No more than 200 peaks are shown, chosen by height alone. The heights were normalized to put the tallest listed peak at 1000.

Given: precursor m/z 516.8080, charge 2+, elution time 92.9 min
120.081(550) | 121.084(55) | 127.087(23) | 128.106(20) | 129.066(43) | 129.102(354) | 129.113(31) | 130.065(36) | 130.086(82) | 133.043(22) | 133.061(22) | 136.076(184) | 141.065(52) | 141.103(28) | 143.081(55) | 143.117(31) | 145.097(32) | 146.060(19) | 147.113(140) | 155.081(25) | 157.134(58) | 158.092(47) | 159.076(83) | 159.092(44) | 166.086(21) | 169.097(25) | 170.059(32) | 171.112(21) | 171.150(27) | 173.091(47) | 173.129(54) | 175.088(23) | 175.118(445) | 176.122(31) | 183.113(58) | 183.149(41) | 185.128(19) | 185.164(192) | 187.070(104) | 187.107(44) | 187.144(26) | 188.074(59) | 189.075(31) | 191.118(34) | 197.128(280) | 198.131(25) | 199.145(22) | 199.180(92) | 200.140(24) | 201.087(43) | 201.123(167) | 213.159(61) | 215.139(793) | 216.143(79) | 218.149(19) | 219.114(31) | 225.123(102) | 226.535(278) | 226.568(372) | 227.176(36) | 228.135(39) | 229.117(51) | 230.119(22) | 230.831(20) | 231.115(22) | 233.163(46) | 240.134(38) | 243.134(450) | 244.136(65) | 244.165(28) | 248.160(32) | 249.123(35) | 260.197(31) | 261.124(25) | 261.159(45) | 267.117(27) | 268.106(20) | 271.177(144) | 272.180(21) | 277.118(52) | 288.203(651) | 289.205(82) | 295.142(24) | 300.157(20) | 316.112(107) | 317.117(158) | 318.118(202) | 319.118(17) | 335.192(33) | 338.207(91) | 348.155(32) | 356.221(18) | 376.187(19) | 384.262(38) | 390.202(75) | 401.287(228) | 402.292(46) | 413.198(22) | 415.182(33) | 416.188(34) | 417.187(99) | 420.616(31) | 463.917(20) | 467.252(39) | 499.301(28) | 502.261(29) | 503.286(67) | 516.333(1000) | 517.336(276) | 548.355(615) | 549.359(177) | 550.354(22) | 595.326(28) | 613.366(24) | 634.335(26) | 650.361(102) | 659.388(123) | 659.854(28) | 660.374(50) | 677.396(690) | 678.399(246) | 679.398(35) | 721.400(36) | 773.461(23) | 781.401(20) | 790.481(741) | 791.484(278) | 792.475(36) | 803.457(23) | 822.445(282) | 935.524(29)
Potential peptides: {"ELLEFLIR": 0.50, "ELLEFLLR": 0.50}
Assignments (best match): 175.118 y1; 288.203 y2; 401.287 y3; 548.355 y4; 677.396 y5; 790.481 y6; 243.134 b2; 356.221 b3; 158.092 y1-17; 271.177 y2-17; 384.262 y3-17; 659.388 y5-18; 660.374 y5-17; 773.461 y6-17; 225.123 b2-18; 338.207 b3-18; 467.252 b4-18; 215.139 a2; 199.180 int(LL-28); 227.176 int(LL); 233.163 int(FL-28); 249.123 int(EF-28); 261.159 int(FL); 277.118 int(EF); 390.202 int(LEF); 503.286 int(LLEF); 120.081 imm(F); 129.113 imm(R); 121.084 imm(F) isotope; 176.122 y1 isotope; 216.143 a2 isotope; 244.136 b2 isotope; 272.180 y2-17 isotope; 289.205 y2 isotope; 402.292 y3 isotope; 549.359 y4 isotope; 678.399 y5 isotope; 679.398 y5 2nd isotope; 791.484 y6 isotope

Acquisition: In terms of species, the sample is from Fervidobacterium pennivorans DSM 9078. Conditions of this sample: strain: DSM 9078; genome: CP003260. Digestion: trypsin. The instrument in this experiment was Orbitrap Exploris 480.